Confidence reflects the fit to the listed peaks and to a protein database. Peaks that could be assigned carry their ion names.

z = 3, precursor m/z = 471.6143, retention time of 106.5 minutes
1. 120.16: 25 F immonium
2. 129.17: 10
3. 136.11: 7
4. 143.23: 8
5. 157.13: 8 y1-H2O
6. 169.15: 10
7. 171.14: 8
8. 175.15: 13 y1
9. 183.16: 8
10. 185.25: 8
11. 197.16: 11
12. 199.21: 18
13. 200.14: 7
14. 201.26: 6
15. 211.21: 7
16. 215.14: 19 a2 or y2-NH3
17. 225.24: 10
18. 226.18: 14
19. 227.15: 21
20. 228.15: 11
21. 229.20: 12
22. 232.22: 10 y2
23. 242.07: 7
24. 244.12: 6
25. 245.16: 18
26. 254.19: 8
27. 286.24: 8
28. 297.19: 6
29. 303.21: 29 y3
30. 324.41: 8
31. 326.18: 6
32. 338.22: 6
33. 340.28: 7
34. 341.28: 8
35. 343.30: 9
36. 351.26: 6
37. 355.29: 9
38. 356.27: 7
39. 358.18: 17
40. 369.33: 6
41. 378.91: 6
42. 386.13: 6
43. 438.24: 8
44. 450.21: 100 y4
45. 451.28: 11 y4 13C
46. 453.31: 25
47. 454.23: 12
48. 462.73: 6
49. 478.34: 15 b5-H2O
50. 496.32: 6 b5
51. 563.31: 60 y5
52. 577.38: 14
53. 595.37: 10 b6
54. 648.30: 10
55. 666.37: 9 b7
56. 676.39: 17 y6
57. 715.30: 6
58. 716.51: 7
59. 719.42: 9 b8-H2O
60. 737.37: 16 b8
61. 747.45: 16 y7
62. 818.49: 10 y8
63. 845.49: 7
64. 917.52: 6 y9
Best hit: ELGPVVAALLFAGR (99%)
PTMs: none | Chemical formula: C66H109N17O17 | Calculated mass: 1411.8187 Da | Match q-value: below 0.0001

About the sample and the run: The sample was obtained from Salmonella phage SPN3US. The sample: material: cells; medium: M9CA medium with glucose. Proteins were proteolysed with trypsin. The data come from Orbitrap Fusion Lumos. Fragment m/z values are accurate only to about 0.5.